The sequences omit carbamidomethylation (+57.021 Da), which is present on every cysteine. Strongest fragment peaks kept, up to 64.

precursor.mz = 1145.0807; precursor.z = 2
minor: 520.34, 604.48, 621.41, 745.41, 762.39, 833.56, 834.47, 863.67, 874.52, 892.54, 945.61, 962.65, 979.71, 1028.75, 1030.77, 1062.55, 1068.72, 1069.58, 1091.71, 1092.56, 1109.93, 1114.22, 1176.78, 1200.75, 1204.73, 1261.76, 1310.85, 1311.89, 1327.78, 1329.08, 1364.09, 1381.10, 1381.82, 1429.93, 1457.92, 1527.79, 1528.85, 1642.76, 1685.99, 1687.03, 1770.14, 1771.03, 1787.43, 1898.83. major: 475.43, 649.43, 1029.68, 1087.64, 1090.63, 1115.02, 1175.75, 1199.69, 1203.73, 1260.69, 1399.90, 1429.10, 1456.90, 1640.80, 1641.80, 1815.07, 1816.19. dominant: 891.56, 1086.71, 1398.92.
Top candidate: AYREELEAQLGPVTQETQAR (99%)
Molecular formula: C97H157N29O35 | Calculated monoisotopic mass: 2288.1397 Da | Error: +3.1 ppm | Matched intensity: 81% | Cleavages seen: 12 of 19 | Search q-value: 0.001
Assignments: 475.43 y4+ | 520.34 b4+ | 604.48 y5+ | 621.41 a5+ | 649.43 b5+ | 745.41 b6-NH3+ | 762.39 b6+ | 833.56 y7+ | 834.47 y7+ 13C | 874.52 b7-NH3+ | 891.56 b7+ | 892.54 b7+ 13C | 945.61 b8-NH3+ | 962.65 b8+ | 1029.68 y9+ | 1030.77 y9+ 13C | 1068.72 y10-H2O+ | 1069.58 y10-H2O+ 13C | 1086.71 y10+ | 1087.64 y10+ 13C | 1090.63 b9+ | 1091.71 b9+ 13C | 1109.93 y19++ | 1175.75 a10+ | 1199.69 y11+ | 1200.75 y11+ 13C | 1203.73 b10+ | 1204.73 b10+ 13C | 1260.69 b11+ | 1261.76 b11+ 13C | 1310.85 y12-NH3+ | 1311.89 y12-NH3+ 13C | 1327.78 y12+ | 1381.82 y13-NH3+ | 1398.92 y13+ | 1399.90 y13+ 13C | 1456.90 b13+ | 1457.92 b13+ 13C | 1527.79 y14+ | 1528.85 y14+ 13C | 1685.99 b15+ | 1687.03 b15+ 13C | 1770.14 y16+ | 1771.03 y16+ 13C | 1815.07 b16+ | 1816.19 b16+ 13C

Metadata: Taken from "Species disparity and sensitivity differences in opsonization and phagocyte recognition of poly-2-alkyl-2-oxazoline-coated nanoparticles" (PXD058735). The enzyme used for digestion was trypsin. Tandem mass spectra were obtained on LTQ Orbitrap by means of CID fragmentation. Fragments were measured at unit resolution, so match them within 0.5 m/z.